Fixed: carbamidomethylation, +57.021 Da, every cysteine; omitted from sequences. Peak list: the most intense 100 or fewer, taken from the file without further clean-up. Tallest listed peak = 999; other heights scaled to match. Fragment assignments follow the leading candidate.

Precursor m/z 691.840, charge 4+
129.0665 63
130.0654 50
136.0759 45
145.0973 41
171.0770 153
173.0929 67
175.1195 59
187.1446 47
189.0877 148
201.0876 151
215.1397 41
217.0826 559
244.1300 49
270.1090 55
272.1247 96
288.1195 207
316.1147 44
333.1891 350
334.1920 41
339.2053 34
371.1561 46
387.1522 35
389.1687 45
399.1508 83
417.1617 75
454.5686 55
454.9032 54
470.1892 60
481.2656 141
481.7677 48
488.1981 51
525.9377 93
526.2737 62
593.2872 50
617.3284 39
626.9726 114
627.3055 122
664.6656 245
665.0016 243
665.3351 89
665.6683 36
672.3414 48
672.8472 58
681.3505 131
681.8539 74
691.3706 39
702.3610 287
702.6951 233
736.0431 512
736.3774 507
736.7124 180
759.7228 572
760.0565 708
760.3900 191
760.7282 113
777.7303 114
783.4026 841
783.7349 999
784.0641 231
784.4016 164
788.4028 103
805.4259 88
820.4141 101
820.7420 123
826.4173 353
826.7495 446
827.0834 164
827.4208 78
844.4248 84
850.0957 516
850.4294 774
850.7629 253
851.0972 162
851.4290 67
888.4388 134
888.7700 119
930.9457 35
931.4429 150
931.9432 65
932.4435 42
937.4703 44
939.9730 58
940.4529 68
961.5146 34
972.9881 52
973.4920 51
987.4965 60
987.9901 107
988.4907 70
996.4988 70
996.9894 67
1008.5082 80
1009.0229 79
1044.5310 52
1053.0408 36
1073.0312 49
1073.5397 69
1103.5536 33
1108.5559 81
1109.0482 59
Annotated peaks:
145.0973,internal AT-CO
173.0929,internal AT
175.1195,y1
187.1446,internal TL-CO
189.0877,a2
201.0876,internal AE
215.1397,internal TL
217.0826,b2
244.1300,internal AAT
270.1090,b3-H2O
272.1247,internal AEA
288.1195,b3
316.1147,internal DAE
333.1891,y3
334.1920,y3 M+1
387.1522,internal DAEA
389.1687,a4
399.1508,b4-H2O
417.1617,b4
454.5686,y11+++
454.9032,y11+++ M+1
470.1892,b5-H2O
481.2656,y8++
481.7677,y8++ M+1
488.1981,b5
525.9377,y13+++
526.2737,y13+++ M+1
593.2872,y15+++
626.9726,y16+++
627.3055,y16+++ M+1
664.6656,y17+++
665.0016,y17+++ M+1
665.3351,y17+++ M+2
665.6683,y17+++ M+3
672.3414,y11-H2O++
672.8472,y11-H2O++ M+1
681.3505,y11++
681.8539,y11++ M+1
702.3610,y18+++
702.6951,y18+++ M+1
736.0431,y19+++
736.3774,y19+++ M+1
736.7124,y19+++ M+2
759.7228,y20+++
760.0565,y20+++ M+1
760.3900,y20+++ M+2
760.7282,y20+++ M+3
783.4026,y21+++
783.7349,y21+++ M+1
784.0641,y21+++ M+2
784.4016,y21+++ M+3
788.4028,y13++
805.4259,y7
826.4173,y22+++
826.7495,y22+++ M+1
827.0834,y22+++ M+2
827.4208,y22+++ M+3
850.0957,y23+++
850.4294,y23+++ M+1
850.7629,y23+++ M+2
851.0972,y23+++ M+3
888.4388,y24+++
888.7700,y24+++ M+1
930.9457,y16-H2O++
931.4429,y16-NH3++
931.9432,y16-NH3++ M+1
932.4435,y16-NH3++ M+2
961.5146,y8
987.4965,b10
987.9901,y17-NH3++
988.4907,y17-NH3++ M+1
996.4988,y17++
1044.5310,y18-NH3++
1053.0408,y18++
1103.5536,y19++
ID: TDAEAATLITSDVDERDRPFLDGTR [99%]
Monoisotopic mass: 2763.3311 Da
Share of listed intensity explained: 89%
Observed mass: 2763.331 Da

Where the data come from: The proteins were cleaved with trypsin. Instrument: Q Exactive, HCD.